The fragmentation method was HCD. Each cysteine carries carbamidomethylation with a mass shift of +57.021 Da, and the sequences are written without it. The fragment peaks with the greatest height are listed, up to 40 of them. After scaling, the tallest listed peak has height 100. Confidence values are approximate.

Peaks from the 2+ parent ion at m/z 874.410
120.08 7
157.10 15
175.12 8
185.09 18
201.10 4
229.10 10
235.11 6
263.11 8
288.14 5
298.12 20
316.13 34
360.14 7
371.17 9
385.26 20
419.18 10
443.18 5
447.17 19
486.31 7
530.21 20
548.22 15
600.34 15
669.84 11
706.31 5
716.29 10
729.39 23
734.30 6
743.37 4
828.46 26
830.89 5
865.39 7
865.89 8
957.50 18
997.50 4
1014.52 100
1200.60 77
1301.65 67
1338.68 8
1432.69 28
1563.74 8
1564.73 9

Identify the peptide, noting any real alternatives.
1) SPMMTWGEVENTPLR - near certain

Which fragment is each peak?
157.10: a_2 | 175.12: y_1 | 185.09: b_2 | 201.10: int(PM-28) | 229.10: int(PM) | 288.14: a_3 | 298.12: b_3-18 | 316.13: b_3 | 360.14: int(PMM) | 385.26: y_3 | 419.18: a_4 | 447.17: b_4 | 486.31: y_4 | 530.21: b_5-18 | 548.22: b_5 | 600.34: y_5 | 706.31: a_6 | 716.29: b_6-18 | 729.39: y_6 | 734.30: b_6 | 828.46: y_7 | 830.89: y_14^2 | 957.50: y_8 | 997.50: y_9-17 | 1014.52: y_9 | 1200.60: y_10 | 1301.65: y_11 | 1432.69: y_12 | 1563.74: y_13 | 1564.73: y_13 isotope

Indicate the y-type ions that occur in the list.
y1, y3, y4, y5, y6, y7, y8, y9, y10, y11, y12, y13 and y14.

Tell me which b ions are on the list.
b2, b3, b4, b5 and b6.

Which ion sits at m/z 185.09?
m/z 185.09 represents b_2, namely the first 2 residues (SP), charge 1+.